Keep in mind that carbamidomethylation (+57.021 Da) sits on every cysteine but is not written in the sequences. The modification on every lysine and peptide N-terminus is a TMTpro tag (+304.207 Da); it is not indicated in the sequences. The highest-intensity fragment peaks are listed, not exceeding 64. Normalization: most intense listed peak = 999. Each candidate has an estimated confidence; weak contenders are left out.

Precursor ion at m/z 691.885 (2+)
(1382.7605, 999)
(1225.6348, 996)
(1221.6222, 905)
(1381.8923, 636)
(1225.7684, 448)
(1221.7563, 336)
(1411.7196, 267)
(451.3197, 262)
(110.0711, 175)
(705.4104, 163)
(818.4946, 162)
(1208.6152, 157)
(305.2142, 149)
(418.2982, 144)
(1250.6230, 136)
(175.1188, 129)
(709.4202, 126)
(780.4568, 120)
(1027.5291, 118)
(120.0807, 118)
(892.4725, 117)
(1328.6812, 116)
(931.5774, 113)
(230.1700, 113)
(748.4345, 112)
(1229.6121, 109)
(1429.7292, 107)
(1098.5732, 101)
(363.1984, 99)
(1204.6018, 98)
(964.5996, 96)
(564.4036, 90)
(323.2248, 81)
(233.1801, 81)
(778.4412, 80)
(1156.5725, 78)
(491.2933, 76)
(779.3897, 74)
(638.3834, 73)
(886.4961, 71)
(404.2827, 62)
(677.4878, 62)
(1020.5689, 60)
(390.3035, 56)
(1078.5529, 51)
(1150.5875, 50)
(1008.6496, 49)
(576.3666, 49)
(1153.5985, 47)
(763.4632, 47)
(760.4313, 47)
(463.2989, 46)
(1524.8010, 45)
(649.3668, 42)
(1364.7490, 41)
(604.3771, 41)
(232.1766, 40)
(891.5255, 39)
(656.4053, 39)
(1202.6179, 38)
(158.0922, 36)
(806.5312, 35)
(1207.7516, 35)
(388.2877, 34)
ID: WLSSLESTR - very likely
Mods: only the fixed ones | Molecular formula: C55[13C]7H100N14[15N]2O19 | Calculated mass: 1381.7526 Da | Bonds covered: 6 of 8 | From protein: Myotubularin related protein 10 (Mtmr10, G3V810) | Observed mass: 1381.755 Da
Peak assignments:
- parent, 1382.7605
- intact tag, 305.2142
- y1, 175.1188
- y8, 892.4725
- y3, 363.1984
- b4, 778.4412
- b1, 491.2933
- y7, 779.3897
- b6, 1020.5689
- b4-H2O, 760.4313
- a1, 463.2989
- b2, 604.3771
- b5, 891.5255
- y1-NH3, 158.0922

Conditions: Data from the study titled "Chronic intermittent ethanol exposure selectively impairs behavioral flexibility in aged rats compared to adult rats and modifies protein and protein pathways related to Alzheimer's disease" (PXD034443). Derived from Rattus norvegicus. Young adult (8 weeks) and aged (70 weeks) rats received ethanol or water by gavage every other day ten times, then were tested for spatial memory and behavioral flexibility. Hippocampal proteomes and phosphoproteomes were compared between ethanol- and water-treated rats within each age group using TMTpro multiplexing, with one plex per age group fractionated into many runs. Recorded for this sample: material: hippocampus; time: aged (70 weeks old at start); tmt mix: ethanol gavage and water gavage rats; fraction: 11. Proteins were subjected to digestion with trypsin. MS/MS acquired on Q Exactive HF.